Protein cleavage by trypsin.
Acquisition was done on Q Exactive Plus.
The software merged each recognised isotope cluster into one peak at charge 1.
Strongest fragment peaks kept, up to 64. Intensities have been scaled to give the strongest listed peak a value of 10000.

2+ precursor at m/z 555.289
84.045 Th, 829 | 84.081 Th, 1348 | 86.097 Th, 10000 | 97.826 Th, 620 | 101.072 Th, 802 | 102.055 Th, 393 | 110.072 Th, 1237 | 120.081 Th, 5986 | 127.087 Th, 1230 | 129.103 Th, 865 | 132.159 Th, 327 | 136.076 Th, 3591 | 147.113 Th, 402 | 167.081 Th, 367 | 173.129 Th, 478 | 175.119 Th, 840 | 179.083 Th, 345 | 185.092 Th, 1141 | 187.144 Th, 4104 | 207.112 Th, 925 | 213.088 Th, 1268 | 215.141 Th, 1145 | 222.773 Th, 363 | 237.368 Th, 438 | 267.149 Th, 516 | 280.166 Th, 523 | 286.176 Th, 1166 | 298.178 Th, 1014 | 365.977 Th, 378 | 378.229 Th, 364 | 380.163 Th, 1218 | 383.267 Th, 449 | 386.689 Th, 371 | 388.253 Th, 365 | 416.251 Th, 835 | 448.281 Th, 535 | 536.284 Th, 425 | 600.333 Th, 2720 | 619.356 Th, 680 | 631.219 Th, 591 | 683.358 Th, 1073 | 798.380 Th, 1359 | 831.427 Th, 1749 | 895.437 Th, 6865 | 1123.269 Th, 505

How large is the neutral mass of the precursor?
1108.563 Da, where the mass equals 2 times (m/z − 1.00728).

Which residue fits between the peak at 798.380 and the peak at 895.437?
The peaks are 97.057 apart, matching proline (P) with residue mass 97.053.

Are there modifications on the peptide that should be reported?
Yes. Present: oxidation on M7.

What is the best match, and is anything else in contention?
{"TLPDFIM[+15.9949]TR": "very high"}

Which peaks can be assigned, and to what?
86.097: L/I immonium
120.081: F immonium
175.119: y1
185.092: internal PD-CO
187.144: a2
213.088: internal PD
215.141: b2
536.284: y4
619.356: y5-CH4SO
683.358: y5
798.380: y6
895.437: y7

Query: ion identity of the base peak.
m/z 86.097 = L/I immonium; the immonium ion of leucine or isoleucine.

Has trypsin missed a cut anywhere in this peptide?
No.

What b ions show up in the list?
b2.